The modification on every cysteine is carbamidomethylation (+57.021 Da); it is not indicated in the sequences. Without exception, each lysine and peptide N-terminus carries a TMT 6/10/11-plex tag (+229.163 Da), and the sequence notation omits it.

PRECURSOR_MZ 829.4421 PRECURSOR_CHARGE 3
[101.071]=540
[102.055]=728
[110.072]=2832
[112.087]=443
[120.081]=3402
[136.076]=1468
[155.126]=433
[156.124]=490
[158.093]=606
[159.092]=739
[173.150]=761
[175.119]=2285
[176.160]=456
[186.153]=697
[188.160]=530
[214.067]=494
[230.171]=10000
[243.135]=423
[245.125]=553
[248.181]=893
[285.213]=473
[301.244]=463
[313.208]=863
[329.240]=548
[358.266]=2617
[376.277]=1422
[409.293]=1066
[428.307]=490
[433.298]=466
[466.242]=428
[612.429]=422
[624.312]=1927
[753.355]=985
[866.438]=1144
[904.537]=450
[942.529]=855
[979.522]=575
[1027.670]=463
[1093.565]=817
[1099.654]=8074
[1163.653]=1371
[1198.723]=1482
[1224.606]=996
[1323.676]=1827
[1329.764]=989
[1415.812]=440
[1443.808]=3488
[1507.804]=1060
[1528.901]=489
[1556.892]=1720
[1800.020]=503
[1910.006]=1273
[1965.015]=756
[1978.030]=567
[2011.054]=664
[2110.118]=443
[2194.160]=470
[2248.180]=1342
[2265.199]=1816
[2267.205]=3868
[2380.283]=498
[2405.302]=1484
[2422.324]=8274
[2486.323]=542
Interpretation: M(ox)VTKNDVMNLLESAGFSR [99%]
Molecular formula: C101[13C]8H182N26[15N]2O33S2
Calculated monoisotopic mass: 2485.3075 Da
Precursor error: -1.2 ppm
Share of listed intensity explained: 53%
Bond coverage: 12 of 17
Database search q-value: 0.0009
Measured neutral mass: 2485.304 Da
Ions assigned:
[101.071]=540 [unassigned]
[102.055]=728 [Imm-E]
[110.072]=2832 [unassigned]
[112.087]=443 [Imm-R-NH3]
[120.081]=3402 [Imm-F]
[136.076]=1468 [unassigned]
[155.126]=433 [unassigned]
[156.124]=490 [unassigned]
[158.093]=606 [y1-NH3]
[159.092]=739 [unassigned]
[173.150]=761 [unassigned]
[175.119]=2285 [y1]
[176.160]=456 [unassigned]
[186.153]=697 [unassigned]
[188.160]=530 [unassigned]
[214.067]=494 [unassigned]
[230.171]=10000 [intact tag]
[243.135]=423 [unassigned]
[245.125]=553 [y2-NH3]
[248.181]=893 [unassigned]
[285.213]=473 [unassigned]
[301.244]=463 [unassigned]
[313.208]=863 [unassigned]
[329.240]=548 [unassigned]
[358.266]=2617 [unassigned]
[376.277]=1422 [unassigned]
[409.293]=1066 [unassigned]
[428.307]=490 [unassigned]
[433.298]=466 [unassigned]
[466.242]=428 [y4]
[612.429]=422 [unassigned]
[624.312]=1927 [y6]
[753.355]=985 [y7]
[866.438]=1144 [y8]
[904.537]=450 [unassigned]
[942.529]=855 [unassigned]
[979.522]=575 [y9]
[1027.670]=463 [unassigned]
[1093.565]=817 [y10]
[1099.654]=8074 [b6-CH4SO]
[1163.653]=1371 [b6]
[1198.723]=1482 [b7-CH4SO]
[1224.606]=996 [y11]
[1323.676]=1827 [y12]
[1329.764]=989 [b8-CH4SO]
[1415.812]=440 [unassigned]
[1443.808]=3488 [b9-CH4SO]
[1507.804]=1060 [b9]
[1528.901]=489 [unassigned]
[1556.892]=1720 [b10-CH4SO]
[1800.020]=503 [unassigned]
[1910.006]=1273 [y15]
[1965.015]=756 [unassigned]
[1978.030]=567 [unassigned]
[2011.054]=664 [y16]
[2110.118]=443 [y17]
[2194.160]=470 [unassigned]
[2248.180]=1342 [unassigned]
[2265.199]=1816 [unassigned]
[2267.205]=3868 [unassigned]
[2380.283]=498 [unassigned]
[2405.302]=1484 [unassigned]
[2422.324]=8274 [unassigned]
[2486.323]=542 [precursor]

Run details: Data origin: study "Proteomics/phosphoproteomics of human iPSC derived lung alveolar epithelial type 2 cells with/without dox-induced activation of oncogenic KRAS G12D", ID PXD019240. Origin (species): Homo sapiens. Conditions of this sample: strain: iPSC line with NKX2-1 GFP and SFTPC tdTomato reporters; material: iPSC-derived alveolar epithelial type 2 cells; genotype: doxycycline-inducible KRAS G12D in AAVS1; extract: whole proteome; tmt mix: doxycycline vs vehicle. The digestion used trypsin. The instrument was Q Exactive HF-X. Multiply charged fragments may be listed at their singly charged m/z, since the data were charge-deconvoluted.